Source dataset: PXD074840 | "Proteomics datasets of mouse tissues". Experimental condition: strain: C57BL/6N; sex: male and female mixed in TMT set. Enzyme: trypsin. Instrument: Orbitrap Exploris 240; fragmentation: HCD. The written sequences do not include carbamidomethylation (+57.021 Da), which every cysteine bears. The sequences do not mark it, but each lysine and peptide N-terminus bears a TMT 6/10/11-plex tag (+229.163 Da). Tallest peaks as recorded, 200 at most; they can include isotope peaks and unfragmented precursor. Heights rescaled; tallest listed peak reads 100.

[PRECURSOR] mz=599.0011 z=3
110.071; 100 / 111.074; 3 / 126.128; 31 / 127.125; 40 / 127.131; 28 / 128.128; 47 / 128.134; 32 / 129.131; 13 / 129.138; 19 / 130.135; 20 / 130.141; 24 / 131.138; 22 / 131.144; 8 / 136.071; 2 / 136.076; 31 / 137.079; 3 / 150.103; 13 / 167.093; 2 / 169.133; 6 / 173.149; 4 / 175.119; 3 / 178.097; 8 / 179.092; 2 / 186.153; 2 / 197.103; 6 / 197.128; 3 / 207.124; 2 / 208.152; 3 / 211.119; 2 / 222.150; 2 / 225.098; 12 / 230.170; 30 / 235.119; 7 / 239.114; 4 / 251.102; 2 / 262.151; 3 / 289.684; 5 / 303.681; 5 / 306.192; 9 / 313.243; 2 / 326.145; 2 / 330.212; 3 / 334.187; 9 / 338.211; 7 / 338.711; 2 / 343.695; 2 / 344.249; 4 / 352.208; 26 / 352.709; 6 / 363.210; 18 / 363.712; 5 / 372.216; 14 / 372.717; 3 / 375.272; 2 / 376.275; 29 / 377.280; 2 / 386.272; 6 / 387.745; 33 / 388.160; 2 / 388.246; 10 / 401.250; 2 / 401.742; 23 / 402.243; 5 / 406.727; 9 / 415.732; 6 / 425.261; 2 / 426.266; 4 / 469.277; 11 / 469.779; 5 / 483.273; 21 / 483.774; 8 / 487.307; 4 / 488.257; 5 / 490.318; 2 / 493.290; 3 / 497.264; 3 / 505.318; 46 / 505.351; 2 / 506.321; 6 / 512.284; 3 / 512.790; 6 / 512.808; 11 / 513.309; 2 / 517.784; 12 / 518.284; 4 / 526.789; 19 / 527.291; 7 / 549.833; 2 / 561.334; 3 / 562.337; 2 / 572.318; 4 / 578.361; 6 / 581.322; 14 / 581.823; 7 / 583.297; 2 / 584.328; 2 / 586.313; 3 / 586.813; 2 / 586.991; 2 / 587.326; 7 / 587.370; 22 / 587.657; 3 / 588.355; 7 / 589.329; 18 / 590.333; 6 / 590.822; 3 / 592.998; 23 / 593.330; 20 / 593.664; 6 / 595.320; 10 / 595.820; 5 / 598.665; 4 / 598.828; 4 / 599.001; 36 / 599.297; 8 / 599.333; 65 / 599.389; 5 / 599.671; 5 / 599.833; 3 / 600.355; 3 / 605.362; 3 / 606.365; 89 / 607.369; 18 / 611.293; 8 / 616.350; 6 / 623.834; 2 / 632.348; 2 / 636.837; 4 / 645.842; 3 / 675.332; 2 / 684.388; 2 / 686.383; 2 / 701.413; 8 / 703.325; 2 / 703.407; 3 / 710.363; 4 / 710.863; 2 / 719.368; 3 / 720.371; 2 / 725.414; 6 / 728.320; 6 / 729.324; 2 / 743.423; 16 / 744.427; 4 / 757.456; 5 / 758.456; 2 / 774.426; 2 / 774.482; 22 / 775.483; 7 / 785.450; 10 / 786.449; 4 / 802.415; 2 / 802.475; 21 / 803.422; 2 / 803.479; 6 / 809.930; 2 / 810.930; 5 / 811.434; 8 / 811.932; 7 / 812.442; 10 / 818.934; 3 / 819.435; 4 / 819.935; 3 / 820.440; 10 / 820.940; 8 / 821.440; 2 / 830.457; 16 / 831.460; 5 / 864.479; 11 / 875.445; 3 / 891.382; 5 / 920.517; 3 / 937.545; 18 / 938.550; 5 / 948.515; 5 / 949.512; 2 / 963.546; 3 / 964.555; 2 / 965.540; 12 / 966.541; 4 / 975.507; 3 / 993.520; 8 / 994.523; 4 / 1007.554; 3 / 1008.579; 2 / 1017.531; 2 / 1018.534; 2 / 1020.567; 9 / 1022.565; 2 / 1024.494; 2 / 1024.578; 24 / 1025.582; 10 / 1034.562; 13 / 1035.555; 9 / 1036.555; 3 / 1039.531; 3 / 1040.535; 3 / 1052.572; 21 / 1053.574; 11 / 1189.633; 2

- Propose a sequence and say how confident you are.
  RGYPVYSHTEK, probability 0.99

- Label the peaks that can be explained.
  Imm-H	110.071
Imm-H 13C	111.074
reporter ion	126.128
reporter ion	127.125
reporter ion	127.131
reporter ion	128.128
reporter ion	128.134
reporter ion	129.131
reporter ion	129.138
reporter ion	130.135
reporter ion	130.141
reporter ion	131.138
reporter ion	131.144
Imm-Y	136.076
Imm-Y 13C	137.079
int(PV-CO)	169.133
int(SH-CO)	197.103
int(PV)	197.128
int(HT-CO)	211.119
b2++	222.150
int(SH)	225.098
tag ion	230.170
int(HT)	239.114
int(YS)	251.102
b3++	303.681
int(SHT)	326.145
b4-NH3++	343.695
b4++	352.208
b4++ 13C	352.709
y4-H2O++	363.210
y4-H2O++ 13C	363.712
y4++	372.216
y4++ 13C	372.717
y1+	376.275
y1+ 13C	377.280
b1+	386.272
int(YSH)	388.160
b5++	401.742
b5++ 13C	402.243
y5-H2O++	406.727
y5++	415.732
b2-NH3+	426.266
b6++	483.273
b6++ 13C	483.774
y2-H2O+	487.307
y6-H2O++	488.257
y6++	497.264
y2+	505.318
y2+ 13C	506.321
b7-H2O++	517.784
b7-H2O++ 13C	518.284
b7++	526.789
b7++ 13C	527.291
a3+	578.361
b8-H2O++	586.313
b8-H2O++ 13C	586.813
y3-H2O+	588.355
b3-NH3+	589.329
b3-NH3+ 13C	590.333
precursor-H2O+++	592.998
precursor-H2O+++ 13C	593.330
precursor-H2O+++ 13C2	593.664
b8++	595.320
b8++ 13C	595.820
precursor+++	599.001
precursor+++ 13C	599.333
precursor+++ 13C2	599.671
b9-H2O++	636.837
b9++	645.842
b4-NH3+	686.383
b4+	703.407
b10++	710.363
b10++ 13C	710.863
y4-H2O+	725.414
y4+	743.423
y4+ 13C	744.427
a5+	774.482
a5+ 13C	775.483
b5-NH3+	785.450
b5-NH3+ 13C	786.449
b5+	802.475
b5+ 13C	803.479
y5-H2O+	812.442
y5+	830.457
y5+ 13C	831.460
a6+	937.545
a6+ 13C	938.550
b6-NH3+	948.515
b6-NH3+ 13C	949.512
b6+	965.540
b6+ 13C	966.541
y6-H2O+	975.507
y6+	993.520
y6+ 13C	994.523
a7+	1024.578
a7+ 13C	1025.582
b7-H2O+	1034.562
b7+	1052.572
b7+ 13C	1053.574
b8+	1189.633

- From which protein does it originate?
  Glycine N-acyltransferase (Glyat, Q91XE0), residues 257 to 267.

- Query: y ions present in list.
  y1, y2, y4, y5 and y6.

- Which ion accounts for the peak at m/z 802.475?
  The peak at m/z 802.475 comes from b5+, that is, the first 5 residues (RGYPV), charge 1+.